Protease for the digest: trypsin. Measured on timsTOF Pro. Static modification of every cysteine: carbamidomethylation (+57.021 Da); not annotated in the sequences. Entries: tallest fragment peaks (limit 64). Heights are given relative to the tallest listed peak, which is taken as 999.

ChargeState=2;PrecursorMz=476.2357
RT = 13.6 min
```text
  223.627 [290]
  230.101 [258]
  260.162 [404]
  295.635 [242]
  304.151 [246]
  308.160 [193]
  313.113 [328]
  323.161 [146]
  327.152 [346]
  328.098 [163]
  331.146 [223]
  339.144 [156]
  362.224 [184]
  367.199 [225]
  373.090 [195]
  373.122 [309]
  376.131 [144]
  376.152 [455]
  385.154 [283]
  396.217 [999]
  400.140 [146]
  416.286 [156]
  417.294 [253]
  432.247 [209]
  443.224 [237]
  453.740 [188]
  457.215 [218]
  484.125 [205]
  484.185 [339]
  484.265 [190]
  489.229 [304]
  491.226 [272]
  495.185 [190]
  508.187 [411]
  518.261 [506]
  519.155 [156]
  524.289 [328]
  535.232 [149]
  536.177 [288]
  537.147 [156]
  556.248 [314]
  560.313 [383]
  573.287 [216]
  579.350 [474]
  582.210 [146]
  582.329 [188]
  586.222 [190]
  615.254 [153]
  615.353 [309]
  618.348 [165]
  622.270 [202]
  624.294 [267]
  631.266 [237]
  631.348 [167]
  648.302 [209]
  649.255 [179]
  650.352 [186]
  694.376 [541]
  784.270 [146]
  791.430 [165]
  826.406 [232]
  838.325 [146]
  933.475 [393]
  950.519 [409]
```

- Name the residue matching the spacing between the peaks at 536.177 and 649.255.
  The two peaks differ by 113.078; this matches leucine or isoleucine (L/I), residue mass 113.084.

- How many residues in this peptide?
  It contains 8 residues.

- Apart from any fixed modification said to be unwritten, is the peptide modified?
  None.

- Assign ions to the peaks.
  416.286 y4, 579.350 y5, 694.376 y6, 791.430 y7, 396.217 y7++, 373.122 b3, 536.177 b4, 649.255 b5, 508.187 a4, 376.152 internal PDY

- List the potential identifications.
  {"CPDYLVGK": "98%"}